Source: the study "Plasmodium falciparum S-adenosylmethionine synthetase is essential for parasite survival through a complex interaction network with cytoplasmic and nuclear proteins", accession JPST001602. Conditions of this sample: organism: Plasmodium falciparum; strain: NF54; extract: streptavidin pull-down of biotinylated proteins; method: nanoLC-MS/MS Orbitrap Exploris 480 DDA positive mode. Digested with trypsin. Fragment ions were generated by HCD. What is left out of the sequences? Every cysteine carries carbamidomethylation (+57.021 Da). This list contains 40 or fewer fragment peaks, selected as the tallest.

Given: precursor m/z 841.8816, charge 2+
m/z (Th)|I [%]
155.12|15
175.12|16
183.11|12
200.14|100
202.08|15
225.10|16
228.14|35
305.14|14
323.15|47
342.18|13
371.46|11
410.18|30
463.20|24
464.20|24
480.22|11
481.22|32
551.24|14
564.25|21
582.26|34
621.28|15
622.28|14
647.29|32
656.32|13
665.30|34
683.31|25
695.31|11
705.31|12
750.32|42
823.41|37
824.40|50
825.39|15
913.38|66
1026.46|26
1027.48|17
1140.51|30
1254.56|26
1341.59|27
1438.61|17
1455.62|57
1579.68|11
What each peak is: [(200.14, "a2"), (913.38, "y7"), (1455.62, "y12"), (750.32, "y6"), (228.14, "b2"), (1140.51, "y9"), (1341.59, "y11"), (1026.46, "y8"), (1254.56, "y10"), (1438.61, "y12-17"), (175.12, "y1"), (202.08, "NS internal"), (342.18, "b3")]
Interpretation: NINSNNLYNENMSR (very high)
PTMs: none; Chemical formula: C67H107N23O26S; Matched intensity: 44%; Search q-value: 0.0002